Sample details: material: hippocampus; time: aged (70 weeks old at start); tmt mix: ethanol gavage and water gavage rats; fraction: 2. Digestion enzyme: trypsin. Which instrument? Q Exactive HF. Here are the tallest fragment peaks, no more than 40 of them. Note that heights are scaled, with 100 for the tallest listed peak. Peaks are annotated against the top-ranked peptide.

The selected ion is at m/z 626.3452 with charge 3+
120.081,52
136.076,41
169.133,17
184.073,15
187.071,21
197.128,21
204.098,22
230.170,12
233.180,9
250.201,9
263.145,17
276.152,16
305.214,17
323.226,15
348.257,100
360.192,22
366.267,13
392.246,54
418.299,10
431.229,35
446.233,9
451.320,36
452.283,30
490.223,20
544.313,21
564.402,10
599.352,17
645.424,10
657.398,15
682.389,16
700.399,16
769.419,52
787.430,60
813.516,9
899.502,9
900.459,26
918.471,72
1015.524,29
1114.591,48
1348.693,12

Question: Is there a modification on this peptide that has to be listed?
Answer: Yes, this peptide has a TMTpro tag on the N-terminus.

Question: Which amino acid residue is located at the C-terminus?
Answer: That is asparagine (N).

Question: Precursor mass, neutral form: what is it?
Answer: 1876.014 Da [(m/z − 1.00728) × 3].

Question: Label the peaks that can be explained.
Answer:
imm F: 120.081
imm Y: 136.076
int. PV-CO: 169.133
y2-NH3+: 187.071
int. PV: 197.128
y2+: 204.098
cleaved tag: 305.214
int. PVY: 360.192
int. PVYA: 431.229
b1+: 452.283
int. PVYAI: 544.313
b2+: 599.352
int. PVYAII: 657.398
b3-H2O+: 682.389
b3+: 700.399
b4-H2O+: 769.419
b4+: 787.430
b5-H2O+: 900.459
b5+: 918.471
b6+: 1015.524
b7+: 1114.591
b9+: 1348.693

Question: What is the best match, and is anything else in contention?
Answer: (+304.21)-FFTSMPVYAIIVAN (0.99)

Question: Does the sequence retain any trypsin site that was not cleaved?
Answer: None were missed.

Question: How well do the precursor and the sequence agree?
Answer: The m/z should be 626.3449 in theory, so the error is +0.4 ppm.

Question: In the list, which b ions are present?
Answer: b1, b2, b3, b4, b5, b6, b7 and b9.

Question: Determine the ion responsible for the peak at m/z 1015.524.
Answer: Peak at m/z 1015.524, assigned b6+: the first 6 residues (FFTSMP), charge 1+.